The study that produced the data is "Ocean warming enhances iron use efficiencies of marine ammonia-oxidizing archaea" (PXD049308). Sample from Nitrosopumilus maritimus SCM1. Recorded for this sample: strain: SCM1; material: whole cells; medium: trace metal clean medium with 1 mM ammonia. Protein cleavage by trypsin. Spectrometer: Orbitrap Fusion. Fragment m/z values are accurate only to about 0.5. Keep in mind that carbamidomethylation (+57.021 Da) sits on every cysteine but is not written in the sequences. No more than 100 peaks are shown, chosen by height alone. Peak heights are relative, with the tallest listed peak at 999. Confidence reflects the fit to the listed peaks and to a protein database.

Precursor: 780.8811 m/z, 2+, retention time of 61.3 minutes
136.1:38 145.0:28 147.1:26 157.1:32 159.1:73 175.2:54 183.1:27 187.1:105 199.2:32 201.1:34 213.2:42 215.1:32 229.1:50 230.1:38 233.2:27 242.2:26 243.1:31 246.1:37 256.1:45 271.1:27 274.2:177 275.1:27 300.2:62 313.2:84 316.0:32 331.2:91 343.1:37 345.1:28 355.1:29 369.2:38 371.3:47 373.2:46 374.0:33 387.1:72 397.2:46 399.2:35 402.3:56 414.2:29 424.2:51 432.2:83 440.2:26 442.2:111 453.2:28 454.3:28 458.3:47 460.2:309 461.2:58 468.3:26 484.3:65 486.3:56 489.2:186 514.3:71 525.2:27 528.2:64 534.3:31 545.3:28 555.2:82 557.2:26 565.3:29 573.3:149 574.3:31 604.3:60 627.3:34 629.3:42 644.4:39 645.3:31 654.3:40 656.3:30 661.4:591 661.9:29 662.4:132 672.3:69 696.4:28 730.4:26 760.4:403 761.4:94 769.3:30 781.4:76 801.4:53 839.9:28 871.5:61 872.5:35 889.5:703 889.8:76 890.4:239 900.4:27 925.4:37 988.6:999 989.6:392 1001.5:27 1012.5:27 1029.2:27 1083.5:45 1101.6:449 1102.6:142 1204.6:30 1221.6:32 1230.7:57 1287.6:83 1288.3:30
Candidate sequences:
- DASGEIVEVGDSAGVR - 95%
Monoisotopic mass: 1559.7427 Da
Mass error: +3.1 ppm
Backbone bonds with an ion: 11 of 15
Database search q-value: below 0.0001
Observed mass: 1559.748 Da
Peak identities: 157.1: y(1)-H2O, 159.1: a(2), 175.2: y(1), 187.1: b(2), 246.1: a(3), 274.2: b(3) or y(2), 313.2: b(4)-H2O, 331.2: b(4) or y(3), 402.3: y(4), 432.2: a(5), 442.2: b(5)-H2O, 460.2: b(5), 461.2: b(5) isotope, 489.2: y(5), 545.3: a(6), 555.2: b(6)-H2O, 573.3: b(6), 574.3: b(6) isotope, 604.3: y(6), 654.3: b(7)-H2O, 661.4: y(7), 672.3: b(7), 760.4: y(8), 761.4: y(8) isotope, 801.4: b(8), 871.5: y(9)-H2O, 889.5: y(9), 900.4: b(9), 988.6: y(10), 989.6: y(10) isotope, 1083.5: y(11)-H2O, 1101.6: y(11), 1102.6: y(11) isotope, 1287.6: y(13)